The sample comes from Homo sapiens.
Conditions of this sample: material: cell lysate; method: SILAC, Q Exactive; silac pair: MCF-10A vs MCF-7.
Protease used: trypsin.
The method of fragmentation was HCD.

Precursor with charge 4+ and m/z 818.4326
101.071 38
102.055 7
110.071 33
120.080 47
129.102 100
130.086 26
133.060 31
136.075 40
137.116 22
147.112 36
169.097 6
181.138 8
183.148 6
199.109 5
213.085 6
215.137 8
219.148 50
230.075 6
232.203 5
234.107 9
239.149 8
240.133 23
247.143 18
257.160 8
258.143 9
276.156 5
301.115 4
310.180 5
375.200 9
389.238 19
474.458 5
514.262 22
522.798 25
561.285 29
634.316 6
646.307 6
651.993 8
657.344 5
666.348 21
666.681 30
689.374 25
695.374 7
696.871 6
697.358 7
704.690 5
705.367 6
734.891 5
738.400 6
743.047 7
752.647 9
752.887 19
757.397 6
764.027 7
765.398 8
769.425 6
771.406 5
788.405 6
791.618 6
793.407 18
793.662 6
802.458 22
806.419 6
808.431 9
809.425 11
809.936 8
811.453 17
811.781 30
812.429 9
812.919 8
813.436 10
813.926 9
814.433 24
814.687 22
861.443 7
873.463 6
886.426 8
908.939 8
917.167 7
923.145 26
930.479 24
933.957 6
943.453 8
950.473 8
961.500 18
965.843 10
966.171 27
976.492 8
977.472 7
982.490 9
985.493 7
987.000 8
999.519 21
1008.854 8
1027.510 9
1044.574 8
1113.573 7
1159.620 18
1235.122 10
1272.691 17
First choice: VFQKYTKYSKHDMN[Deamidated]KVLDLELKGDIEK
P(correct): 90%
Alternatives: VFQKYTKYSKHDMNKVLDLELKGDIEK via the M+1 peak, probability 10%
PTMs: deamidation on N14
Molecular formula: C148H236N36O45S
Cleavages seen: 19 of 26
Taxon: Homo sapiens
Precursor neutral mass: 3269.701 Da
Order not fixed by the main ion series: K4-Y5, T6-Y8, S9-K10, H11-D12, M13-N14, L19-E20
Assigned peaks, taking the likeliest candidate: {"101.07": "immonium Q", "102.06": "immonium E", "110.07": "immonium H", "120.08": "immonium F", "129.10": "y1-H2O+", "130.09": "y1-NH3+", "136.08": "immonium Y", "147.11": "y1+", "219.15": "a2+", "247.14": "b2+", "257.16": "int QK", "258.14": "y2-H2O+", "276.16": "y2+", "375.20": "b3+", "389.24": "y3+", "522.80": "y9++", "561.29": "y5+", "666.35": "b5+", "666.68": "y17+++", "689.37": "y6+", "696.87": "b11-H2O++", "697.36": "b11-NH3++", "704.69": "b17+++", "738.40": "y19+++", "743.05": "b18+++", "793.66": "y26++++", "802.46": "y7+", "813.93": "parent-H2O++++", "861.44": "b21+++", "873.46": "y15++", "886.43": "b14++", "923.15": "b23+++", "950.47": "b15++", "961.50": "b24+++", "966.17": "y24+++", "999.52": "y17++", "1008.85": "y25+++", "1044.57": "y9+", "1159.62": "y10+", "1235.12": "b20++", "1272.69": "y11+"}